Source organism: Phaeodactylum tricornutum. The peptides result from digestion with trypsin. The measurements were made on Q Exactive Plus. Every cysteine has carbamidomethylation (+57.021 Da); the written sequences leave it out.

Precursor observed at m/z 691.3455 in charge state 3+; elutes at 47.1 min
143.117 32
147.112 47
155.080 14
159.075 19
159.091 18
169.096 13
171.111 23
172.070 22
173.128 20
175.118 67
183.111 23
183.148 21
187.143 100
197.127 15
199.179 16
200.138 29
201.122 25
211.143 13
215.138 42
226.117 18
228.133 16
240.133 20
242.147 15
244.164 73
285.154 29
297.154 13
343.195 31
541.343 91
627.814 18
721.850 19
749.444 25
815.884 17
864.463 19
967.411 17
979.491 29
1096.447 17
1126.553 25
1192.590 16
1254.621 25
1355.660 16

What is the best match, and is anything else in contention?
- TIQVGMSTGAFDDAHPGIVR (99%)

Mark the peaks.
175.12 is y1, 541.34 is y5, 749.44 is y7, 864.46 is y8, 979.49 is y9, 1126.55 is y10, 1254.62 is y12, 627.81 is y12^2, 1355.66 is y13, 721.85 is y14^2, 815.88 is y16^2, 215.14 is b2, 343.20 is b3, 197.13 is b2-H2O, 187.14 is a2, 143.12 is internal GI-CO, 155.08 is internal PG, 159.08 is internal TG, 171.11 is internal GI, 200.14 is internal QV-CO, 228.13 is internal QV, 242.15 is internal IQ, 285.15 is internal QVG

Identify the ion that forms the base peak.
Ion: a2. m/z: 187.143. Corresponds to the first 2 residues (TI), charge 1+, minus CO.

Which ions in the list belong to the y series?
y1, y5, y7, y8, y9, y10, y12, y13, y14 and y16.

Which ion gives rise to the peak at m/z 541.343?
You are looking at y5 at m/z 541.343, which corresponds to the last 5 residues (PGIVR), charge 1+.